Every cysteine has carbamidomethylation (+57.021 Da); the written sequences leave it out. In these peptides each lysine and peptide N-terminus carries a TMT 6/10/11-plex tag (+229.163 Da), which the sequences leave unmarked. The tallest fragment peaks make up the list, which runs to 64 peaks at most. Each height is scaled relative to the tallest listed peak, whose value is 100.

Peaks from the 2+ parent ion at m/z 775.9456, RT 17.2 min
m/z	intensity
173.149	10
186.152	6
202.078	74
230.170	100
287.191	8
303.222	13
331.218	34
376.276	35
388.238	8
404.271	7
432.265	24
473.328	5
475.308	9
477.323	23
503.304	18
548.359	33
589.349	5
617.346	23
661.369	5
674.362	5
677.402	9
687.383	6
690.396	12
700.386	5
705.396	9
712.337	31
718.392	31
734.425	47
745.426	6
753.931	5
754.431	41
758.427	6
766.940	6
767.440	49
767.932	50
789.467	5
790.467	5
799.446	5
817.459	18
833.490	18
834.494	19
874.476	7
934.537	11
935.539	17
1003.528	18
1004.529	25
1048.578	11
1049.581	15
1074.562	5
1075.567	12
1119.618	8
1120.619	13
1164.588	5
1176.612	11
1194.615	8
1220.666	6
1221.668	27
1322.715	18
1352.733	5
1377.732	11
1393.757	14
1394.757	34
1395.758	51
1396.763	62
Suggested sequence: TTANTVGEATK (0.99)
Modifications: only the fixed ones
Monoisotopic mass: 1549.8717 Da
Precursor error: +3.2 ppm
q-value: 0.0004
Order not shown by the fragments: none
Assigned peaks: 230.170 = tag ion, 303.222 = a1, 331.218 = b1, 376.276 = y1, 404.271 = a2, 432.265 = b2, 475.308 = a3, 477.323 = y2, 503.304 = b3, 548.359 = y3, 589.349 = a4, 617.346 = b4, 677.402 = y4, 690.396 = a5, 700.386 = b5-H2O, 718.392 = b5, 734.425 = y5, 766.940 = precursor-H2O++, 789.467 = a6, 790.467 = a6 M+1, 799.446 = b6-H2O, 817.459 = b6, 833.490 = y6, 874.476 = b7, 934.537 = y7, 1003.528 = b8, 1048.578 = y8, 1074.562 = b9, 1119.618 = y9, 1220.666 = y10

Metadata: The sample under study is from Chryseobacterium sp. P567. Recorded for this sample: strain: WX1; material: cells; time: 24 h; medium: doxycycline degradation medium. The proteins underwent trypsin digestion. Spectra were recorded on Orbitrap Exploris 480 using HCD fragmentation.